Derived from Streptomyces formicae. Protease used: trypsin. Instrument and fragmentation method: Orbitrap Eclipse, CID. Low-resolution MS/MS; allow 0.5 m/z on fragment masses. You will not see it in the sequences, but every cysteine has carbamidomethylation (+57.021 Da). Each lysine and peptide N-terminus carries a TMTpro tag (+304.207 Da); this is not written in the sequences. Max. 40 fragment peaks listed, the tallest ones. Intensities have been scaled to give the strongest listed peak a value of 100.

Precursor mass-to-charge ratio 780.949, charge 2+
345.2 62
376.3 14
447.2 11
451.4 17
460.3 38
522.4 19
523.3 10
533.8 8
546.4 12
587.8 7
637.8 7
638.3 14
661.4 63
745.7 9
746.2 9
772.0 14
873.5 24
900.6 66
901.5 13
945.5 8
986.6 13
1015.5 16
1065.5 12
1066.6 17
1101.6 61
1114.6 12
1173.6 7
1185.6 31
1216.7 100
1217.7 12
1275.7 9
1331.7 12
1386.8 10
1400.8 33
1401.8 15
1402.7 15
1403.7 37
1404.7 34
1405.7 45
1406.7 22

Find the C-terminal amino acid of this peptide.
It is arginine (R).

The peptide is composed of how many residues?
The peptide is 12 residues long.

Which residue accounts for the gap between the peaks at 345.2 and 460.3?
The match is aspartate (D): gap 115.1, residue mass 115.0.

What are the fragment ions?
| m/z | ion |
|---|---|
| 345.2 | y3+ +GLR |
| 460.3 | y4+ +D |
| 900.6 | y8+ |
| 1015.5 | y9+ +D |
| 1114.6 | y10+ +V |
| 1185.6 | y11+ +A |
| 376.3 | b1+ +A |
| 447.2 | b2+ +A |
| 546.4 | b3+ +V |
| 661.4 | b4+ +D |
| 873.5 | b6+ +LV |
| 986.6 | b7+ +L |
| 1101.6 | b8+ +D |
| 1216.7 | b9+ +D |
| 1386.8 | b11+ +GL |
| 772.0 | precursor-H2O++ |
| 901.5 | y8+ isotope |
| 1217.7 | b9+ isotope |

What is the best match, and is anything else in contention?
AAVDLVLDDGLR (0.99)